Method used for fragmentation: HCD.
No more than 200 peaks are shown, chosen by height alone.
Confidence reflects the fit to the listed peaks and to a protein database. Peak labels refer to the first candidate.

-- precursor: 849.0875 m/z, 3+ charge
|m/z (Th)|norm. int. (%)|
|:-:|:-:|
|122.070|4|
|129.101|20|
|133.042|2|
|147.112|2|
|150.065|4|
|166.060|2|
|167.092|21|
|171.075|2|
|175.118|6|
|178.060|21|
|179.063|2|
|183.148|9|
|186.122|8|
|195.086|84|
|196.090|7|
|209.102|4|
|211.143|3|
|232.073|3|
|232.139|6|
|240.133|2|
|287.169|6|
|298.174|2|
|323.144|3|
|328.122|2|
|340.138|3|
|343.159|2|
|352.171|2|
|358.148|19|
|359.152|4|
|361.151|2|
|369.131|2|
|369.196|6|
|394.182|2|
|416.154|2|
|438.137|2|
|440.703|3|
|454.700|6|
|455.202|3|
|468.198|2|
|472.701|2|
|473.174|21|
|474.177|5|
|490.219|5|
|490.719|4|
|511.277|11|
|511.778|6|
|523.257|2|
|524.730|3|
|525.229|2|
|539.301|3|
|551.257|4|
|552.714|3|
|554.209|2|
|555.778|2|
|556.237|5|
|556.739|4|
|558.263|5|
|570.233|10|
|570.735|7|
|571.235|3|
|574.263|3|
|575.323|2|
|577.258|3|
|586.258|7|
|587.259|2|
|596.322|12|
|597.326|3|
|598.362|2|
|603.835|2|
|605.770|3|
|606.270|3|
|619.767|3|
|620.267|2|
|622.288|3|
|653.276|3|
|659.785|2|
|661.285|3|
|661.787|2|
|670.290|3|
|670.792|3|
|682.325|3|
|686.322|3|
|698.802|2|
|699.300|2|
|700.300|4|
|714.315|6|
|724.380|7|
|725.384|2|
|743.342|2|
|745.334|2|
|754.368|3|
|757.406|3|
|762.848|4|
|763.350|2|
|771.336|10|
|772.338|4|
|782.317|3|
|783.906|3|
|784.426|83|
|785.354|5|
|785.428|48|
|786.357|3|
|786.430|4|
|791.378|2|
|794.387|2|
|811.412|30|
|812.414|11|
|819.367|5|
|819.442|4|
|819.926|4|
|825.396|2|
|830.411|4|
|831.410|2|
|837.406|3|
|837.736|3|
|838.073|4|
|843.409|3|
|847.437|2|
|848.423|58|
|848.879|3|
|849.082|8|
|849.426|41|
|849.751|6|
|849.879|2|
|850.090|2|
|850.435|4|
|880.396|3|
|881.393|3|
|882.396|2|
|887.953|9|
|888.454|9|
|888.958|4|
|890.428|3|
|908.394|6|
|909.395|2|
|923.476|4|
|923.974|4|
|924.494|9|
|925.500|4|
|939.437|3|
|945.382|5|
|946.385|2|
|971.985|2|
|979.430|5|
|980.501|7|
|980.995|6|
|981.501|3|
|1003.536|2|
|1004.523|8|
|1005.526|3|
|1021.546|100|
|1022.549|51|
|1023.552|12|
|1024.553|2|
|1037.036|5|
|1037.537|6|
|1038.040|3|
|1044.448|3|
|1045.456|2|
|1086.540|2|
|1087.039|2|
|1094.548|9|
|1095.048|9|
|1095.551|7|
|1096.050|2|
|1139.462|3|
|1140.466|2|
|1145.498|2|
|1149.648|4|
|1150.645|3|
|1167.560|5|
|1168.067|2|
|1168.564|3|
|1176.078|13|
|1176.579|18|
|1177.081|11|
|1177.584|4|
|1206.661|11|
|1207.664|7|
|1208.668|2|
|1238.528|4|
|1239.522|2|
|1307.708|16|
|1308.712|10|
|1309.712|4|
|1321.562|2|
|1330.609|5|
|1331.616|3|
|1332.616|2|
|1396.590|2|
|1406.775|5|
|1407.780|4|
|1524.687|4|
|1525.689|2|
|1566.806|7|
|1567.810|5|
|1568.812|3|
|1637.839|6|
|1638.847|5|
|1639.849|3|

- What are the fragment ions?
  175.118 (y1) | 232.139 (y2) | 369.196 (y3) | 539.301 (y5) | 596.322 (y6) | 724.380 (y7) | 811.412 (y8) | 924.494 (y9) | 1021.546 (y10) | 511.277 (y10++) | 1149.648 (y11) | 575.323 (y11++) | 1206.661 (y12) | 603.835 (y12++) | 1307.708 (y13) | 1406.775 (y14) | 1566.806 (y15) | 783.906 (y15++) | 1637.839 (y16) | 887.953 (y17++) | 923.476 (y18++) | 980.501 (y19++) | 1037.036 (y20++) | 1094.548 (y21++) | 1176.078 (y22++) | 195.086 (b2) | 358.148 (b3) | 473.174 (b4) | 586.258 (b5) | 700.300 (b6) | 771.336 (b7) | 908.394 (b8) | 454.700 (b8++) | 979.430 (b9) | 490.219 (b9++) | 1139.462 (b10) | 570.233 (b10++) | 1238.528 (b11) | 619.767 (b11++) | 670.290 (b12++) | 1396.590 (b13) | 698.802 (b13++) | 1524.687 (b14) | 762.848 (b14++) | 352.171 (y3-NH3) | 794.387 (y8-NH3) | 1003.536 (y10-H2O) | 1004.523 (y10-NH3) | 971.985 (y19-NH3++) | 1167.560 (y22-NH3++) | 340.138 (b3-H2O) | 1321.562 (b12-H2O) | 661.285 (b12-H2O++) | 167.092 (a2) | 558.263 (a5) | 743.342 (a7) | 880.396 (a8) | 843.409 (prec-NH3+++) | 849.082 (prec+++) | 183.148 (internal PI-CO) | 186.122 (internal GK) | 209.102 (internal AH) | 211.143 (internal PI) | 232.073 (internal AC(cam)) | 287.169 (internal TGK) | 298.174 (internal PIS) | 323.144 (internal NAH) | 343.159 (internal DIN) | 361.151 (internal C(cam)VT) | 369.131 (internal HAC(cam)) | 394.182 (internal NAHA) | 416.154 (internal HYD) | 468.198 (internal HAC(cam)V) | 133.042 (immonium C(cam)) | 196.090 (b2 M+1) | 359.152 (b3 M+1) | 455.202 (b8++ M+1) | 474.177 (b4 M+1) | 490.719 (b9++ M+1) | 511.778 (y10++ M+1) | 570.735 (b10++ M+1) | 571.235 (b10++ M+2) | 587.259 (b5 M+1) | 597.326 (y6 M+1) | 620.267 (b11++ M+1) | 661.787 (b12-H2O++ M+1) | 670.792 (b12++ M+1) | 699.300 (b13++ M+1) | 725.384 (y7 M+1) | 763.350 (b14++ M+1) | 772.338 (b7 M+1) | 812.414 (y8 M+1) | 881.393 (a8 M+1) | 882.396 (a8 M+2) | 888.454 (y17++ M+1) | 888.958 (y17++ M+2) | 909.395 (b8 M+1) | 923.974 (y18++ M+1) | 925.500 (y9 M+1) | 980.995 (y19++ M+1) | 981.501 (y19++ M+2) | 1005.526 (y10-NH3 M+1) | 1022.549 (y10 M+1) | 1023.552 (y10 M+2) | 1024.553 (y10 M+3) | 1037.537 (y20++ M+1) | 1038.040 (y20++ M+2) | 1095.048 (y21++ M+1) | 1095.551 (y21++ M+2) | 1096.050 (y21++ M+3) | 1140.466 (b10 M+1) | 1150.645 (y11 M+1) | 1168.067 (y22-NH3++ M+1) | 1168.564 (y22-NH3++ M+2) | 1176.579 (y22++ M+1) | 1177.081 (y22++ M+2) | 1177.584 (y22++ M+3) | 1207.664 (y12 M+1) | 1208.668 (y12 M+2) | 1239.522 (b11 M+1) | 1308.712 (y13 M+1) | 1309.712 (y13 M+2) | 1407.780 (y14 M+1) | 1525.689 (b14 M+1) | 1567.810 (y15 M+1) | 1568.812 (y15 M+2) | 1638.847 (y16 M+1) | 1639.849 (y16 M+2)

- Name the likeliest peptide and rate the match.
  GHYDINAHAC(cam)VTGKPISQGGIHGR
Estimated probability: 0.99
Next best: none close

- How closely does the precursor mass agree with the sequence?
  A theoretical m/z of 849.0874 puts the error at +0.1 ppm.

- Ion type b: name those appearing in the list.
  b2, b3, b4, b5, b6, b7, b8, b9, b10, b11, b12, b13 and b14.

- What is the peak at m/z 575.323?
  Peak m/z 575.323 -> y11++: the last 11 residues (KPISQGGIHGR), charge 2+.

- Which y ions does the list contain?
  y1, y2, y3, y5, y6, y7, y8, y9, y10, y11, y12, y13, y14, y15, y16, y17, y18, y19, y20, y21 and y22.